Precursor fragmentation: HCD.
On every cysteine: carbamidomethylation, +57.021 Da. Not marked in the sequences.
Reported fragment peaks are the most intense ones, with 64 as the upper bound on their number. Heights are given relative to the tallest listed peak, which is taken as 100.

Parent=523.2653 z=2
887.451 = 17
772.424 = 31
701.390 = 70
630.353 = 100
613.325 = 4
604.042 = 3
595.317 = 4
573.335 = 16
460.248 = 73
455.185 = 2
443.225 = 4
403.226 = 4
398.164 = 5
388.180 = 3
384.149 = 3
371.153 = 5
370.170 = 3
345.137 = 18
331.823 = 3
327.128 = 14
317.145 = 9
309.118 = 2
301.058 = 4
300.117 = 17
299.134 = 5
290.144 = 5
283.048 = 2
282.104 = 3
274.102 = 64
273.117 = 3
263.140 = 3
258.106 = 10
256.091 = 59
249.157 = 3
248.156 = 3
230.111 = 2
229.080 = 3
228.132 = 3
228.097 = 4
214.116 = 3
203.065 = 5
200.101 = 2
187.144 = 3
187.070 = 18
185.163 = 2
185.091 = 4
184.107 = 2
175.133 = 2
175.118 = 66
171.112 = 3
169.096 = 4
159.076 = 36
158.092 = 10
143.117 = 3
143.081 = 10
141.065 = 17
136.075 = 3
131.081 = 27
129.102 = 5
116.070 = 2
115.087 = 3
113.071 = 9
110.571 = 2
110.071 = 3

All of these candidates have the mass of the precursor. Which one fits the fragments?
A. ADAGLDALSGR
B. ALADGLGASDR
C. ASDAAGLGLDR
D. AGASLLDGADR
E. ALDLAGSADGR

It is C, ASDAAGLGLDR. Compare the matched b and y ions: 3 for A, 2 for B, 12 for C, 3 for D and 1 for E.

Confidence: very strong
Ion assignments:
y6 630.353
y4 460.248
y7 701.390
y1 175.118
b3 274.102
b3-18 256.091
b2 159.076
y8 772.424
a2 131.081
b4 345.137
int DA 187.070
b2-18 141.065
y9 887.451
y5 573.335
b4-18 327.128
int DAA 258.106
y1-17 158.092
int AA 143.081
a4 317.145
int SD 203.065
y2 290.144
b5-18 398.164
y4-17 443.225
y6-17 613.325
y3 403.226
int GL-28 143.117
y2-17 273.117
int AA-28 115.087
int GLG 228.132
int GL 171.112
b6-18 455.185
int AAG 200.101